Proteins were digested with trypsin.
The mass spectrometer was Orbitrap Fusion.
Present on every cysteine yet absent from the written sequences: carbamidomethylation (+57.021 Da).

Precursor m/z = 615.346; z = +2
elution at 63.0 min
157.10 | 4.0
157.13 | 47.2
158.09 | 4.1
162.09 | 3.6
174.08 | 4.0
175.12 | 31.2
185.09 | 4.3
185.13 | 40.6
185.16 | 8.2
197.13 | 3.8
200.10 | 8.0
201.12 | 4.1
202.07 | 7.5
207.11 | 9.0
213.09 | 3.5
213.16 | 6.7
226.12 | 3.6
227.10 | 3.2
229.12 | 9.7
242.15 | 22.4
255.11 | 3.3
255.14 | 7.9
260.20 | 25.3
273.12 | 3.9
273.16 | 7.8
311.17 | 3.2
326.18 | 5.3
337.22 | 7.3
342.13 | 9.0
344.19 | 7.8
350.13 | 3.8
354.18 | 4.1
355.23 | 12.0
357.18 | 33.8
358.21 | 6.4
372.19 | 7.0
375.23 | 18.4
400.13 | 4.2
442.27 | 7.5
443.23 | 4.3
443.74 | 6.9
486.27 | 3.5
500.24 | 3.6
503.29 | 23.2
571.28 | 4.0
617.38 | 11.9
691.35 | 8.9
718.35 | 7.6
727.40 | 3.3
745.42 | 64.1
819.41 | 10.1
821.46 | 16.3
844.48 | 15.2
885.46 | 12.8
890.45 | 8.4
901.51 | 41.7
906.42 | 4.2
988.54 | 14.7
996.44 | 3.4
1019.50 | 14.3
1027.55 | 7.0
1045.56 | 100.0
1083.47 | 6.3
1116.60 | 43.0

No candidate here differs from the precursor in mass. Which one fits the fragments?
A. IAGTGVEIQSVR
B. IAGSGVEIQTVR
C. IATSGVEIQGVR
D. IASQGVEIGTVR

Answer: B
Number of matched b and y ions: 6 for A, 12 for B, 4 for C and 5 for D.

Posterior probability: 99%
Fragment assignments:
y_10 1045.56
y_6 745.42
a_2 157.13
y_11 1116.60
y_8 901.51
b_2 185.13
y_1 175.12
y_4 503.29
b_3 242.15
y_3 375.23
y_7 844.48
y_9 988.54
VE internal 229.12
IQTV internal 442.27
y_10-H2O 1027.55
y_3-NH3 358.21
TV internal 201.12
y_1-NH3 158.09
GV internal 157.10
AGSG internal 273.12
y_4-NH3 486.27
b_8 727.40
b_4-H2O 311.17